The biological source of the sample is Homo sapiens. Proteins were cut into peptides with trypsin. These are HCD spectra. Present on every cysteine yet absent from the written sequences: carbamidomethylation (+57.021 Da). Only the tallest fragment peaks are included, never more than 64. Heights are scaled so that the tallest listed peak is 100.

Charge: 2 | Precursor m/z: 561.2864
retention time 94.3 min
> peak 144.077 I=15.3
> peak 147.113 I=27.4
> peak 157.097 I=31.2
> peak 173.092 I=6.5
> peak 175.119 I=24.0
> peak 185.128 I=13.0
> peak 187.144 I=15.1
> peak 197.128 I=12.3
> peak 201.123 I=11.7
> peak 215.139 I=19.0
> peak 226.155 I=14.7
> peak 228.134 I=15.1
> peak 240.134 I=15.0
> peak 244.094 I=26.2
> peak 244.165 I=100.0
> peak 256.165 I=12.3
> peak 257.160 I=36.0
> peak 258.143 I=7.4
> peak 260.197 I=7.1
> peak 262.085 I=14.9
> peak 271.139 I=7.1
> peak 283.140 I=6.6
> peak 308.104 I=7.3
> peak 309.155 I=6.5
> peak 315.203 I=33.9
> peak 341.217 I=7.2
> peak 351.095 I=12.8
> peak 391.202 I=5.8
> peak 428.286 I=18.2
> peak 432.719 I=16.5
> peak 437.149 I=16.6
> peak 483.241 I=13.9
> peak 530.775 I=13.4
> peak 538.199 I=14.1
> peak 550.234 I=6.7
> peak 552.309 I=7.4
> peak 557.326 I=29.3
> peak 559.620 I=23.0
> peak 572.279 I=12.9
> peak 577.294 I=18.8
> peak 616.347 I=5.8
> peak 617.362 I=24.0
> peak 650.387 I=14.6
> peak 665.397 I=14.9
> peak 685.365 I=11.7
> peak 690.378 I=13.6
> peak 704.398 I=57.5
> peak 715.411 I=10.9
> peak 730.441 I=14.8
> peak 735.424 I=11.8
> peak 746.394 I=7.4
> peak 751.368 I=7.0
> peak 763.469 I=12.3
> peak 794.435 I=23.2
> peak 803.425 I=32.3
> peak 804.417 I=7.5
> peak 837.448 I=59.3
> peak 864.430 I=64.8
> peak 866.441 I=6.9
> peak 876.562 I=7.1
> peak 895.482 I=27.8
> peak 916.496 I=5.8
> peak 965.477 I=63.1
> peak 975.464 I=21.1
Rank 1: [Carbamyl]-LTCFELAPK
Assignment confidence: 99%
Close rivals: none in contention
Mods: carbamylation on the N-terminus
Intensity explained: 48%
Bonds covered: 8 of 8
Source protein: Gamma-interferon-inducible protein 16 (IFI16, Q16666)
Residues: 735-743
Organism: Homo sapiens
Peak annotations: [(147.113, "y1"), (157.097, "b1"), (185.128, "internal LA"), (226.155, "y2-H2O"), (240.134, "b2-H2O"), (244.165, "y2"), (258.143, "b2"), (262.085, "internal TC"), (308.104, "internal CF"), (315.203, "y3"), (428.286, "y4"), (432.719, "y7++"), (437.149, "internal CFE"), (483.241, "y8++"), (538.199, "internal TCFE"), (550.234, "internal CFEL"), (557.326, "y5"), (704.398, "y6"), (864.430, "y7"), (965.477, "y8"), (975.464, "b8")]